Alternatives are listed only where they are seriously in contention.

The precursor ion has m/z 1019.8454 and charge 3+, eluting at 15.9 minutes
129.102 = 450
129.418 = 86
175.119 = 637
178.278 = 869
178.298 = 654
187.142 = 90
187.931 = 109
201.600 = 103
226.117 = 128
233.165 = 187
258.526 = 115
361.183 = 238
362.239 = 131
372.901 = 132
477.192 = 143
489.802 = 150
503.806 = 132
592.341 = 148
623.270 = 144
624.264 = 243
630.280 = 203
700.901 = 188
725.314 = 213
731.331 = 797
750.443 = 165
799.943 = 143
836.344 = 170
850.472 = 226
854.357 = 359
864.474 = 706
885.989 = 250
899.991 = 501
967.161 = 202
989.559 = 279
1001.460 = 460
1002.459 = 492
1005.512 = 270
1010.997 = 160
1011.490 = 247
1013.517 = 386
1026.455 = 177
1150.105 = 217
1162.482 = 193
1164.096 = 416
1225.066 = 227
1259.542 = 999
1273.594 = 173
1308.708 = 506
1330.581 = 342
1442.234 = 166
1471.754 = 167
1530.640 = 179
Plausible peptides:
* FIPRPRPAAPPPMVAEAPSGGTEPGSEGER | fairly confident
Modifications: none | Share of listed intensity explained: 44% | Bonds covered: 9 of 29 | Protein match: Y-box-binding protein 2 (Ybx2, Q9Z2C8) | Precursor neutral mass: 3056.514 Da | Order not shown by the fragments: F1-A9, P10-V14, S19-E23, P24-E27, G28-E29
Annotation: 175.119: y1+, 361.183: y3+, 731.331: y7+, 1162.482: y12+, 1259.542: y13+, 630.280: y13++, 1330.581: y14+, 1530.640: y16+, 1026.455: y21++, 503.806: b9++, 799.943: b15++, 864.474: b16++, 899.991: b17++, 1164.096: b23++, 1442.234: b29++, 750.443: b6-NH3+, 989.559: b9-NH3+, 592.341: b11-NH3++, 233.165: a2+

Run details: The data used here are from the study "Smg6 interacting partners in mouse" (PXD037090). Source species: Mus musculus. The study asks how the NMD endonuclease SMG6 acts in male germ cells and whether it links to the chromatoid body and the piRNA pathway. Testis lysates from adult mice were immunoprecipitated with anti-SMG6, anti-SMG7 or rabbit IgG control, and the bound proteins were identified by mass spectrometry. Conditions of this sample: material: chromatoid body from testis; genotype: control (Smg6 floxed, Ngn3-Cre negative); extract: DDX4 immunoprecipitation (chromatoid body isolation). The proteins had been digested by trypsin. Fragmentation by HCD; spectra measured on LTQ Orbitrap Elite.